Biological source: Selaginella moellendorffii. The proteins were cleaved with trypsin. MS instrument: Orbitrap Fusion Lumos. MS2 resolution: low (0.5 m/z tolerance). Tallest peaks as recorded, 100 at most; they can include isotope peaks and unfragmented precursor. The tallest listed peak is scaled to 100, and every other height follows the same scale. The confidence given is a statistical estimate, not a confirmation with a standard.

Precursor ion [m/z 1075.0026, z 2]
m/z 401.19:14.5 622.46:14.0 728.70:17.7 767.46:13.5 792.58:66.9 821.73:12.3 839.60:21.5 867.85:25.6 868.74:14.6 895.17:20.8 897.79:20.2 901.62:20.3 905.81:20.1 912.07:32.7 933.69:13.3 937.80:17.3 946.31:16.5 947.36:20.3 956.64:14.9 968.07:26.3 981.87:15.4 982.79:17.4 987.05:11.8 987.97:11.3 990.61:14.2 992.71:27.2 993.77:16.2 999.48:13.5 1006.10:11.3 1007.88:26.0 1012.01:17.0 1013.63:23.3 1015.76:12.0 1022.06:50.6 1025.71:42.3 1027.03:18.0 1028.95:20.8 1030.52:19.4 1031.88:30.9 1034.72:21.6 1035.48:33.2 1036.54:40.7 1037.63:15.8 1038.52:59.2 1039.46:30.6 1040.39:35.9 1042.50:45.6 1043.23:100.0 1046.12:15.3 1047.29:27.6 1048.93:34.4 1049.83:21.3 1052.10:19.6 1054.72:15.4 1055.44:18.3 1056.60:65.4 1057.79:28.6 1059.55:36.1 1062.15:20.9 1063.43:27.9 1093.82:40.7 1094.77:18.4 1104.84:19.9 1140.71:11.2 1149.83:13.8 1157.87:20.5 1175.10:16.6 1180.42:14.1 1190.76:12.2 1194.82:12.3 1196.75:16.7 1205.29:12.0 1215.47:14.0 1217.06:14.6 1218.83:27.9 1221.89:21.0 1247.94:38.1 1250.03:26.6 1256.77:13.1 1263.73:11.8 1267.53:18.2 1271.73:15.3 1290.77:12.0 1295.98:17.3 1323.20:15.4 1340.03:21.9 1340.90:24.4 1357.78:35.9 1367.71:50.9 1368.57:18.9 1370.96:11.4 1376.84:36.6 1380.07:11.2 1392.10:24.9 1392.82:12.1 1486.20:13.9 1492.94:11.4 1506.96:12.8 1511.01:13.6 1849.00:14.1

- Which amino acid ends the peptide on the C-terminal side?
  The residue is arginine (R).

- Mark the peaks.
  622.46 is y5; 792.58 is y7 +GL; 992.71 is y9 +SI; 1093.82 is y10 +T; 1221.89 is y11 +Q; 1506.96 is y14 +DGL; 839.60 is y17++ +GGG; 947.36 is y20++ +SAG; 982.79 is y21++ +A; 1056.60 is b13; 1357.78 is b16 +TSI; 1140.71 is b14-NH3; 993.77 is y9 13C; 1057.79 is b13 13C; 1094.77 is y10 13C

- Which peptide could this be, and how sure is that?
  1. ANASAGGGGDGLQTSIGLGQDM(+15.99)R	confident, 99%

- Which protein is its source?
  SS18 N-terminal domain-containing protein (SELMODRAFT_420311, D8SBL0), residues 135 to 157 (not unique: other genes encoding it, 1).

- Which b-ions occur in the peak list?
  b13 and b16.